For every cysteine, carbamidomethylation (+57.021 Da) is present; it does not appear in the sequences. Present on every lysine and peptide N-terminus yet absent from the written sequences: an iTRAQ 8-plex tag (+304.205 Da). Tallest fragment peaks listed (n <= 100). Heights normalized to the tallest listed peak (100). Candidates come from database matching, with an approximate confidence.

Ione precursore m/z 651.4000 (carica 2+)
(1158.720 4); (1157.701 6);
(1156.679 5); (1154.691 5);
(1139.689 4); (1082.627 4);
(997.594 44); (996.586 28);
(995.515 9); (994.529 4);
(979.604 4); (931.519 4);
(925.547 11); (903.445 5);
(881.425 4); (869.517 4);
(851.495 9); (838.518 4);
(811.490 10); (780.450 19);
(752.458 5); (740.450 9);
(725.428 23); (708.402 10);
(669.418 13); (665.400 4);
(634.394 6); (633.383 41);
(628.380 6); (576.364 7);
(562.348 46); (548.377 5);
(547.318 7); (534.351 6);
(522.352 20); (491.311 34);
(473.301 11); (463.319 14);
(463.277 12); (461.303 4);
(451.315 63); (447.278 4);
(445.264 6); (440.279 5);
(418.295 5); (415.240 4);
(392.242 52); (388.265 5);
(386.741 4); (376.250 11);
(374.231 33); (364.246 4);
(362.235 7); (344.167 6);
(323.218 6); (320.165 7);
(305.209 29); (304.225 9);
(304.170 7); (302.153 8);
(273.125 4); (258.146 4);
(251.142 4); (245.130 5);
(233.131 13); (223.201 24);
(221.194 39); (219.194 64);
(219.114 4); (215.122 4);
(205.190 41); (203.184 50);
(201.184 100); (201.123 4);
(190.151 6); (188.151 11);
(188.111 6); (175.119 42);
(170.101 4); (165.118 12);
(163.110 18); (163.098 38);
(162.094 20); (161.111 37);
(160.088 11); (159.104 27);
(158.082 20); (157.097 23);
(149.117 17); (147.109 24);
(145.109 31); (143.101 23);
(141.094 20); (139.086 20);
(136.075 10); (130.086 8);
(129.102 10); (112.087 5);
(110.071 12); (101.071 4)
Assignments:
451.315  y1
522.352  y2
669.418  y3
740.450  y4
811.490  y5
392.242  b1
491.311  b2
562.348  b3
633.383  b4
780.450  b5
851.495  b6
473.301  b2-H2O
364.246  a1
463.319  a2
534.351  a3
752.458  a5
305.209  intact tag
Matches: {"SVAAFAK": "99%"}
PTMs: only the fixed ones
Chemical formula: C46[13C]14H100N14[15N]2O15
Calculated monoisotopic mass: 1300.7964 Da
Precursor mass error: -8.4 ppm
Share of listed intensity explained: 25%
Cleavages seen: 6 of 6
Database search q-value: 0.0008
From protein: Uncharacterized protein (PHATRDRAFT_47811, B7G500)
Position in protein: 336-342
Organism: Phaeodactylum tricornutum
Observed mass: 1300.785 Da
Order taken from the database: none

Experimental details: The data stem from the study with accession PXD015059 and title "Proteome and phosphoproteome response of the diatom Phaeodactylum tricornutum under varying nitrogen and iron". Source organism: Phaeodactylum tricornutum. Recorded for this sample: material: cells. Protein digestion was performed with trypsin. Recorded on LTQ Orbitrap Velos.